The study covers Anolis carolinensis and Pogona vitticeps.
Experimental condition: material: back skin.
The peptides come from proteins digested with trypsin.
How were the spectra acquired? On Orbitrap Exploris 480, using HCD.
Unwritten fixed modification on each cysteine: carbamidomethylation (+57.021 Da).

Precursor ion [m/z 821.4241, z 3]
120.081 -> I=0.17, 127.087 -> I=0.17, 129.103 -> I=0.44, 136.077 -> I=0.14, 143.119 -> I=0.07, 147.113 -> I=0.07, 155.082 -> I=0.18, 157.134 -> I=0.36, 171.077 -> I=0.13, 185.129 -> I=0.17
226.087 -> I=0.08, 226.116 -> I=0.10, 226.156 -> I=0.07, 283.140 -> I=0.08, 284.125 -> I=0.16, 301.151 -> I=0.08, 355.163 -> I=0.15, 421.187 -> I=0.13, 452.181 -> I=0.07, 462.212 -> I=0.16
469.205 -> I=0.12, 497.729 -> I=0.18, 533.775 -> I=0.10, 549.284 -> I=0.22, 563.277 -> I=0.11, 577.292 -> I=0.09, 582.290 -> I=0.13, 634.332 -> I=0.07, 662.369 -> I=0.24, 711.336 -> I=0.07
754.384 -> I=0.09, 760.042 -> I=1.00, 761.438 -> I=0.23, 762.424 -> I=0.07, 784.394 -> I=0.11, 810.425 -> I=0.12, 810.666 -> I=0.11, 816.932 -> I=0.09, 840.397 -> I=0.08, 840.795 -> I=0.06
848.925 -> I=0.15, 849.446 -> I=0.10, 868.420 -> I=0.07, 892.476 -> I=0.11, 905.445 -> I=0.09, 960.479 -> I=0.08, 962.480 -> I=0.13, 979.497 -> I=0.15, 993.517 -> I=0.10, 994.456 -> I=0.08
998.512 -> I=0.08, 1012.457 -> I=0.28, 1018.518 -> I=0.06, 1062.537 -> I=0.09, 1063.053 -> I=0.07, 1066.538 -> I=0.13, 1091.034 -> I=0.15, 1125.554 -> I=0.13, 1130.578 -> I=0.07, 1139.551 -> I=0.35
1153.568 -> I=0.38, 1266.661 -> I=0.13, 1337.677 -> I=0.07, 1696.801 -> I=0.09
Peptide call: ALPGEANIEETAISSSMVIKNCK [probable]
Mass error: +12.7 ppm
Backbone bonds with an ion: 18 of 22
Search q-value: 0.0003
Precursor neutral mass: 2461.250 Da
Residues whose order the peaks leave open: A1-L2, E5-A6, E10-T11, N21-C22
Fragment ions:
m/z 127.087: internal PG-CO
m/z 129.103: y1-H2O
m/z 147.113: y1
m/z 155.082: internal PG
m/z 157.134: a2
m/z 185.129: b2
m/z 284.125: internal PGE
m/z 355.163: internal PGEA
m/z 421.187: y3
m/z 469.205: internal PGEAN
m/z 533.775: y9++
m/z 549.284: y4
m/z 577.292: y10++
m/z 582.290: internal PGEANI
m/z 662.369: y5
m/z 760.042: y21+++
m/z 761.438: y6
m/z 784.394: y14++
m/z 840.397: y15-NH3++
m/z 848.925: y15++
m/z 892.476: y7
m/z 905.445: y16++
m/z 962.480: y17++
m/z 979.497: y8
m/z 1062.537: y19++
m/z 1066.538: y9
m/z 1091.034: y20++
m/z 1125.554: b11
m/z 1139.551: y21++
m/z 1153.568: y10
m/z 1266.661: y11
m/z 1337.677: y12
m/z 1696.801: y15